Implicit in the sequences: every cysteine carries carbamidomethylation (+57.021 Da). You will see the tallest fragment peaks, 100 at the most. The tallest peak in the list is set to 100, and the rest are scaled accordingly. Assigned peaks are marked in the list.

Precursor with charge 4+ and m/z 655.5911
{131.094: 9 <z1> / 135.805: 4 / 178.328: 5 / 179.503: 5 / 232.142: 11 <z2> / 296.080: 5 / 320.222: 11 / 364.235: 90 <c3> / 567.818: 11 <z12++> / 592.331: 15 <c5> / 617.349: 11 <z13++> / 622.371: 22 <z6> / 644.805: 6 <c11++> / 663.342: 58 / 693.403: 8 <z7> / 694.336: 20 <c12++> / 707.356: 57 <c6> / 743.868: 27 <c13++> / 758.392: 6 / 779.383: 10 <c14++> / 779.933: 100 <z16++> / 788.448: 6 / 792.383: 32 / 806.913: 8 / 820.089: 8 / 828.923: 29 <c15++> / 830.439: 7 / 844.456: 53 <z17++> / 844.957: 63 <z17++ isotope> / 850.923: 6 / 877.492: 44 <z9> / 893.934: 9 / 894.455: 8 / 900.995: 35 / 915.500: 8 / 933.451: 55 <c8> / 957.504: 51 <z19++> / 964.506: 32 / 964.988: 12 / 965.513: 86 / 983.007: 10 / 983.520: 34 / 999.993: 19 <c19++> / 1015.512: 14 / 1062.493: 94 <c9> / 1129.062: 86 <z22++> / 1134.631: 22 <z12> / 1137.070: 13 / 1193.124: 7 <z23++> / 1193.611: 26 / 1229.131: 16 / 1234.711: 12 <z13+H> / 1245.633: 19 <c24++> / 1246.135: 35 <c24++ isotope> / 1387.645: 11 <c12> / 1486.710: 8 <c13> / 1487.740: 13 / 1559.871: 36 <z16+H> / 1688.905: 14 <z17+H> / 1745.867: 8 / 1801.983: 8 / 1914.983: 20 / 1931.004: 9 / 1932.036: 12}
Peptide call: FAKMPDEPEEPVVAVSSPAVPPPTK
Probability correct: 99%
Modifications: none
Precursor mass error: +1.9 ppm
Bond coverage: 16 of 24
Protein: Bromodomain-containing protein 4 (BRD4, O60885)
Residues: 454-478
Taxon: Homo sapiens

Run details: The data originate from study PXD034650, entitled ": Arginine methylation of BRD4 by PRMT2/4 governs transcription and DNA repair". The biological material was derived from Homo sapiens. The study asks how PRMT2/4-mediated arginine methylation regulates BRD4 in transcription and DNA repair. Myc-BRD4 expressed in HEK293T cells was immunoprecipitated, gel-separated and digested to map arginine methylation sites by LC-MS/MS. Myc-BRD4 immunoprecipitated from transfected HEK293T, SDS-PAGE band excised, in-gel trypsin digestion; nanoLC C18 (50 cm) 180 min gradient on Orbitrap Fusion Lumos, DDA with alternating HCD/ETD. Recorded for this sample: strain: HEK293T; material: Myc-BRD4 immunoprecipitate gel band; genotype: overexpression of Myc-BRD4. Enzymatic digestion was performed using trypsin. Fragmentation was carried out by ETD, with Orbitrap Fusion Lumos as the instrument.